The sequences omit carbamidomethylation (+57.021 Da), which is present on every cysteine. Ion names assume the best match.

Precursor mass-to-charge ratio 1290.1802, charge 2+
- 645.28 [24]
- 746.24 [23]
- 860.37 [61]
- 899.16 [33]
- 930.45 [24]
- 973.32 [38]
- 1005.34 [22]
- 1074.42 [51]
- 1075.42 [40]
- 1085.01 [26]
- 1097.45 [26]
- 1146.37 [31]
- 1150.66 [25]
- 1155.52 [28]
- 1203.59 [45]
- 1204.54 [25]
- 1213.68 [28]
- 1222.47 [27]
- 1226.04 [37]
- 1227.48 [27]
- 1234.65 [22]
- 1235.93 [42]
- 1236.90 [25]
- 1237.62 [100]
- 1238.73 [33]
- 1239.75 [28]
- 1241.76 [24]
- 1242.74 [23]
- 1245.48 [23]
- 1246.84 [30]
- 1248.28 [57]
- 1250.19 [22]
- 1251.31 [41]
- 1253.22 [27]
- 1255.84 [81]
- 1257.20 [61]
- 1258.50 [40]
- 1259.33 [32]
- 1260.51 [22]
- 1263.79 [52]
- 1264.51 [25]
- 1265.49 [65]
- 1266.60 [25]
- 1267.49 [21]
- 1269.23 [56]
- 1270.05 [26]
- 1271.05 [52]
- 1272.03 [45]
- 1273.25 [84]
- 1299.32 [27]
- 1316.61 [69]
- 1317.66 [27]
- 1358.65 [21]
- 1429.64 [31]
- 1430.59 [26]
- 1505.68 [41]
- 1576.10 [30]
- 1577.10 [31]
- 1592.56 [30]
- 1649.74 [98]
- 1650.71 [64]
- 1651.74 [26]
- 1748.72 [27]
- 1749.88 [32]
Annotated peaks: 645.28 = y(7); 746.24 = y(8); 860.37 = y(9); 973.32 = y(10); 1074.42 = y(11); 1203.59 = y(12); 1316.61 = y(13); 1429.64 = y(14); 1592.56 = y(15); 1649.74 = y(16); 1748.72 = y(17); 930.45 = b(9); 1150.66 = b(11); 1505.68 = b(14); 1245.48 = b(12)-H2O; 1358.65 = b(13)-H2O; 1075.42 = y(11) iso1; 1204.54 = y(12) iso1; 1317.66 = y(13) iso1; 1430.59 = y(14) iso1; 1650.71 = y(16) iso1; 1749.88 = y(17) iso1
Matches:
* TTCVQAGLVGYLLETLNTGTALGAR: high, 99%
Monoisotopic mass: 2578.3425 Da
Precursor mass error: +1.3 ppm
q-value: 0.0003

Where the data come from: The peptides come from proteins digested with trypsin. Fragmentation technique: CID. Low-resolution MS/MS; allow 0.5 m/z on fragment masses.